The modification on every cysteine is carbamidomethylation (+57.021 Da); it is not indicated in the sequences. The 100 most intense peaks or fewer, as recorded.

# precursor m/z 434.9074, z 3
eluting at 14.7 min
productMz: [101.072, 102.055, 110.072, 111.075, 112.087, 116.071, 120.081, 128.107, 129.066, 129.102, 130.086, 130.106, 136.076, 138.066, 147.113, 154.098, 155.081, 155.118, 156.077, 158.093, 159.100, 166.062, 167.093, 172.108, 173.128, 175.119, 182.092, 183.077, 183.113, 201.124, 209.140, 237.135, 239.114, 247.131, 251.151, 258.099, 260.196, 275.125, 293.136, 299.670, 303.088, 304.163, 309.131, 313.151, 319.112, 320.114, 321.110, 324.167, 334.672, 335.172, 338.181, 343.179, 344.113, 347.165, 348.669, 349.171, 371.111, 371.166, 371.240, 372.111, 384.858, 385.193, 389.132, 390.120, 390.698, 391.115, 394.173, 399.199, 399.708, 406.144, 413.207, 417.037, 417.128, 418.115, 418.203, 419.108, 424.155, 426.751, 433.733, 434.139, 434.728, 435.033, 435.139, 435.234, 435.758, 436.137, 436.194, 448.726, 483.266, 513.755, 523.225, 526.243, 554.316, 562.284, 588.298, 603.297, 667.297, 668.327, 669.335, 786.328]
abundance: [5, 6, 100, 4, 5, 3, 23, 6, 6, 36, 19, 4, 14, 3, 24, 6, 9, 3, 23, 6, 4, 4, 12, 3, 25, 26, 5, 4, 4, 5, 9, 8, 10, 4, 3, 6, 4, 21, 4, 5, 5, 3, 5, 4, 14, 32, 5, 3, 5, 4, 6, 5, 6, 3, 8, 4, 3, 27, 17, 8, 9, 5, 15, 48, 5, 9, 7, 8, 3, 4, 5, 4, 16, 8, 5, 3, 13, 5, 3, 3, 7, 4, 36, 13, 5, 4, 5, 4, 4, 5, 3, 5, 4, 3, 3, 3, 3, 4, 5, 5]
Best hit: VTHVHNHAFIK, probability 0.99
PTMs: none | Elemental formula: C60H91N19O14 | Precursor mass error: +0.8 ppm | Explained intensity: 29% | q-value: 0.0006 | Precursor neutral mass: 1301.700 Da
Assignments:
- imm H, 110.072
- imm H M+1, 111.075
- imm F, 120.081
- y1-H2O, 129.102
- y1-NH3, 130.086
- y1-H2O M+1, 130.106
- y1, 147.113
- a2, 173.128
- b2-H2O, 183.113
- b2, 201.124
- y2, 260.196
- y5-NH3²⁺, 299.670
- b3, 338.181
- b7²⁺, 413.207
- b8²⁺, 448.726
- y8²⁺, 483.266
- b9-NH3²⁺, 513.755

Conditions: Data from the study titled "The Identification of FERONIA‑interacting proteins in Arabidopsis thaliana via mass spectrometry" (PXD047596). Organism of origin: Arabidopsis thaliana. Proteins were digested with trypsin. These are HCD spectra acquired on Q Exactive HF-X.